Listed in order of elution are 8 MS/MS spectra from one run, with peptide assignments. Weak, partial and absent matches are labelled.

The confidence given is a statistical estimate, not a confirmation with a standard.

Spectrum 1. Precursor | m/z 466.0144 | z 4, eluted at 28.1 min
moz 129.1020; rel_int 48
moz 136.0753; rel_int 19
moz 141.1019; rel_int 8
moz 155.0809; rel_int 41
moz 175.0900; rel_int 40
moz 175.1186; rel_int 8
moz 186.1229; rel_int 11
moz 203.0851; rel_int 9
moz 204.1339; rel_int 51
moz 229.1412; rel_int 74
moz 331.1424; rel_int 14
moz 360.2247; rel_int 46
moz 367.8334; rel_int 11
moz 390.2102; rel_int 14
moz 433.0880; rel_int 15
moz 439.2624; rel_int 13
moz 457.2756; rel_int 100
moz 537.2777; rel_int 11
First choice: AMQVHKPILLEGSPGVGK (0.90)
Elemental formula: C83H141N23O23S
Fragment matches: 204.13 is y2 | 360.22 is y4 | 457.28 is y5 | 229.14 is y5^2 | 203.09 is b2 | 331.14 is b3 | 129.10 is y1-H2O | 186.12 is y2-H2O | 175.09 is a2 | 155.08 is int. PG

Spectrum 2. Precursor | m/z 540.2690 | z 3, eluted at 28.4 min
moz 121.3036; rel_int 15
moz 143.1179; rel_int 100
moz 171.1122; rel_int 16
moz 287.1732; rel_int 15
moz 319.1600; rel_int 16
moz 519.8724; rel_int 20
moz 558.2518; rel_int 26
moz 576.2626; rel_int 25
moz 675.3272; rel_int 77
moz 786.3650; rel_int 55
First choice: GLTNSETLQVEQDGK (0.90)
Elemental formula: C66H111N19O28
Fragment matches: 319.16 is y3 | 576.26 is y5 | 675.33 is y6 | 171.11 is b2 | 558.25 is y5-H2O | 786.37 is y7-NH3 | 143.12 is a2

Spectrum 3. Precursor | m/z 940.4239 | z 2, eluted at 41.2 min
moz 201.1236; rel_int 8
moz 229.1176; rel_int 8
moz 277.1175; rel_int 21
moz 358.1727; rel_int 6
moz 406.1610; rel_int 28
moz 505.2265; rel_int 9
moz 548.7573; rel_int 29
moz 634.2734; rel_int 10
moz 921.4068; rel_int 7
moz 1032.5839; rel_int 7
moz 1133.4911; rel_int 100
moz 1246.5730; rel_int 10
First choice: EVFEELPDGQQNMESK (0.90)
Elemental formula: C79H122N20O31S
Fragment matches: 921.41 is y8 | 1133.49 is y10 | 1246.57 is y11 | 229.12 is b2 | 505.23 is b4 | 634.27 is b5 | 358.17 is b3-H2O | 201.12 is a2 | 277.12 is int. FE | 406.16 is int. FEE

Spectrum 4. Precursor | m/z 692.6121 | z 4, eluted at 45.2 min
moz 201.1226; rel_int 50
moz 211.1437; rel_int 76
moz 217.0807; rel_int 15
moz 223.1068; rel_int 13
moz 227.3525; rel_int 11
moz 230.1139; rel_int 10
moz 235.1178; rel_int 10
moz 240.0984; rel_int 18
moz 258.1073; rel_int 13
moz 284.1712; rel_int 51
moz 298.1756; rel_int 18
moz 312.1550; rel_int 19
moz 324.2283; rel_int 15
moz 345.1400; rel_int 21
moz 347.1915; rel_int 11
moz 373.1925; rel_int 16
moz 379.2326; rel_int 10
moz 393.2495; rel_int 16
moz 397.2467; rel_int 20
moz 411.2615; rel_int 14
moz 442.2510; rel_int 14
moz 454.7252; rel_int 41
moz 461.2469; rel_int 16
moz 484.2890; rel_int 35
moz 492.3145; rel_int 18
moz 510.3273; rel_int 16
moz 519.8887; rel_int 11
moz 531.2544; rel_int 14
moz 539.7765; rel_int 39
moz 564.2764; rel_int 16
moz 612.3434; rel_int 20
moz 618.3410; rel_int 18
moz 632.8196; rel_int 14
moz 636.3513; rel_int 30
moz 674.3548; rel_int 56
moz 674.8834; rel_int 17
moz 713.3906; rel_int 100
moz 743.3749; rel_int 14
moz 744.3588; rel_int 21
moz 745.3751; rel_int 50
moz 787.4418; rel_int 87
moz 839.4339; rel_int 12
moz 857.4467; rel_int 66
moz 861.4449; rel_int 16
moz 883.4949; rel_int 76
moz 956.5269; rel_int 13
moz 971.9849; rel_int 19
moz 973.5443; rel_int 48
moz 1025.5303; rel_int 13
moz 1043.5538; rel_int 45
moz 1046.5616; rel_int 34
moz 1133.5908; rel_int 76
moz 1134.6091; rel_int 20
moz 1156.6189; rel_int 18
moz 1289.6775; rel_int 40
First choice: LSEQPPHYLHYLGVSYGLTQSLHK (0.90)
Elemental formula: C128H191N33O36
Fragment matches: 284.17 is y2 | 484.29 is y4 | 612.34 is y5 | 713.39 is y6 | 883.49 is y8 | 442.25 is y8^2 | 1046.56 is y9 | 1133.59 is y10 | 1289.68 is y12 | 201.12 is b2 | 312.16 is b3-H2O | 345.14 is int. SEQ | 745.38 is int. PPHYLH

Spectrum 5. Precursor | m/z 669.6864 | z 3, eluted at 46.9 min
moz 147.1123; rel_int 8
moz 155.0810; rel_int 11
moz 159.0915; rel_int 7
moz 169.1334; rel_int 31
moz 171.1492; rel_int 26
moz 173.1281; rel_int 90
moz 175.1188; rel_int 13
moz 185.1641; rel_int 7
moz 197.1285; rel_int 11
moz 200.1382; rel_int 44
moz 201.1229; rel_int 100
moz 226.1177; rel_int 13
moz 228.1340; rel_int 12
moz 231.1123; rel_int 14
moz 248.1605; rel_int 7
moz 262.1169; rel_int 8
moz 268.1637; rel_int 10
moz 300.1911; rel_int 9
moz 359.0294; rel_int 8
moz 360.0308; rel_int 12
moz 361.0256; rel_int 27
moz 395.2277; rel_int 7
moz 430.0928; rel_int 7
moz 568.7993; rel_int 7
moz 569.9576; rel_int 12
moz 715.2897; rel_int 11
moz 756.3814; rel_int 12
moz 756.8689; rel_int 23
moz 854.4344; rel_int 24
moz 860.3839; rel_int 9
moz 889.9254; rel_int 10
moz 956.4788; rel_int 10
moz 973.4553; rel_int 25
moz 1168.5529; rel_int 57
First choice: TVVPVTNKPDAEVFDFTK (0.90)
Elemental formula: C92H143N21O29
Fragment matches: 147.11 is y1 | 248.16 is y2 | 395.23 is y3 | 756.38 is y6 | 956.48 is y8 | 1168.55 is y10 | 854.43 is y15^2 | 569.96 is y15^3 | 201.12 is b2 | 300.19 is b3 | 173.13 is a2 | 169.13 is int. VP-CO | 197.13 is int. VP

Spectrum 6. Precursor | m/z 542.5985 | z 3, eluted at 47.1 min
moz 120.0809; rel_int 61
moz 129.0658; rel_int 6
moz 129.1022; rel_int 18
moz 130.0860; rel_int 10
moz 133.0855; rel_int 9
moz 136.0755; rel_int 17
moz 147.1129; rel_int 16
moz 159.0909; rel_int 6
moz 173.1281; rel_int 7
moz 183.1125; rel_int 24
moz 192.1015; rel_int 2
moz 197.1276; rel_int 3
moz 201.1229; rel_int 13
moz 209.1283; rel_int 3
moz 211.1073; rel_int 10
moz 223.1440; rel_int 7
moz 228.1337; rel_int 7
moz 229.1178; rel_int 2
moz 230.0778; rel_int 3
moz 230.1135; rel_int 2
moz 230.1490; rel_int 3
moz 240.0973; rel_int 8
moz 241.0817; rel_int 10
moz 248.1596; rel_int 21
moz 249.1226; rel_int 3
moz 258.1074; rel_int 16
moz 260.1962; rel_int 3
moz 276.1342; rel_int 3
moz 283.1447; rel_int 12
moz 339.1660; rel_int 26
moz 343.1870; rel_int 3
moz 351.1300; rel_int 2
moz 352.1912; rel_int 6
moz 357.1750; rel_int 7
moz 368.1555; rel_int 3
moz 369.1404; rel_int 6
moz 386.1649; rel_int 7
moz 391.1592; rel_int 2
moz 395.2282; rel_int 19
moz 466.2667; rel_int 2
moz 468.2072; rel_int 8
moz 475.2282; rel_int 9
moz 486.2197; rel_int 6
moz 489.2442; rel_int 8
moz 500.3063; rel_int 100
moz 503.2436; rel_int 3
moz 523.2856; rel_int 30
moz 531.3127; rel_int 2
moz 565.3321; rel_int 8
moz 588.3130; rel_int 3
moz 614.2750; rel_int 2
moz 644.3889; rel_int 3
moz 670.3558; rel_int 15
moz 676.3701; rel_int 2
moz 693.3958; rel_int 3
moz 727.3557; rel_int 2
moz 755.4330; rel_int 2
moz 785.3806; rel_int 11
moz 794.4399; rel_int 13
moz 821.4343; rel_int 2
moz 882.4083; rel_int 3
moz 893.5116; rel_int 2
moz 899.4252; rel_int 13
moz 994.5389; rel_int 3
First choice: EVQEQINDFGAFTK (0.99)
Elemental formula: C72H108N18O25
Fragment matches: 147.11 is y1 | 248.16 is y2 | 395.23 is y3 | 466.27 is y4 | 523.29 is y5 | 670.36 is y6 | 785.38 is y7 | 899.43 is y8 | 229.12 is b2 | 357.18 is b3 | 486.22 is b4 | 614.28 is b5 | 727.36 is b6 | 129.10 is y1-H2O | 130.09 is y1-NH3 | 230.15 is y2-H2O | 882.41 is y8-NH3 | 211.11 is b2-H2O | 339.17 is b3-H2O | 468.21 is b4-H2O | 201.12 is a2 | 129.07 is int. GA | 228.13 is int. VQ | 230.08 is int. ND | 230.11 is int. QE-CO | 240.10 is int. QE-H2O | 249.12 is int. FT | 258.11 is int. QE | 276.13 is int. FGA | 368.16 is int. QEQ-H2O | 386.16 is int. QEQ | 391.16 is int. DFGA | 120.08 is imm. F

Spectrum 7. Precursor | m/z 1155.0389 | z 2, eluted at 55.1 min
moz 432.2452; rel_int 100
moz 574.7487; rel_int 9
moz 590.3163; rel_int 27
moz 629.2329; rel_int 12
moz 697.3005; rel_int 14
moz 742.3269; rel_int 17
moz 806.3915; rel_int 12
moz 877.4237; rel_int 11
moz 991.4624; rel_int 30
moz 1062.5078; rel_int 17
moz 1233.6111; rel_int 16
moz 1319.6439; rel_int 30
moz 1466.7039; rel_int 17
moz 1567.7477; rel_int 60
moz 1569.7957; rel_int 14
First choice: DPMGNNITFSGLANATDSAPTSK (0.90)
Elemental formula: C96H153N27O37S
Fragment matches: 432.25 is y4 | 590.32 is y6 | 806.39 is y8 | 877.42 is y9 | 991.46 is y10 | 1062.51 is y11 | 1319.64 is y14 | 1466.70 is y15 | 1567.75 is y16 | 629.23 is b6 | 742.33 is b7

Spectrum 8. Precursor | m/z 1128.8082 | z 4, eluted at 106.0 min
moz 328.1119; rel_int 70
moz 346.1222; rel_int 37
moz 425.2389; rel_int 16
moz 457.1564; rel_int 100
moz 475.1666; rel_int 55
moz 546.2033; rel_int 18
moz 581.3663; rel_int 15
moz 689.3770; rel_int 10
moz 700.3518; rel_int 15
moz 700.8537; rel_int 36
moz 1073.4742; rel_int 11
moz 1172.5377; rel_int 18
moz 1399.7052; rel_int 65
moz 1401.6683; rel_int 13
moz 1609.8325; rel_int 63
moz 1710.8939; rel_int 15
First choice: [+42.0106]-SDTEAPVEVQEDFEVVEEFTPVVLATPIPEEVQQAQTEIK (0.60)
Fragment matches: 689.38 is y6 | 1399.71 is y12 | 700.35 is y12^2 | 1609.83 is y14 | 1710.89 is y15 | 346.12 is b3 | 475.17 is b4 | 546.20 is b5 | 328.11 is b3-H2O | 457.16 is b4-H2O | 425.24 is int. PVEV | 581.37 is int. PVVLAT

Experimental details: Sampled organism(s): Saccharomyces cerevisiae. The study tests whether N-terminal acetyltransferases NatA, NatB and NatC bind translating ribosomes that make specific sets of proteins, especially mitochondrial precursors for NatC. Protein A-tagged catalytic subunits (Ard1p, Nat3p, Mak3p) were immunoprecipitated by selective translating ribosome affinity purification, with an untagged strain as control. Co-purified proteins were identified by label-free LC-MS/MS in two independent experiments. Sample details: strain: BY4741; material: cells; genotype: ARD1-protein A tagged; treatment: bait Ard1p (NatA); extract: IgG affinity purification of translating ribosomes (sel-TRAP). The peptides come from proteins digested with trypsin. Peptides were fragmented with HCD and the spectra were recorded on Q Exactive.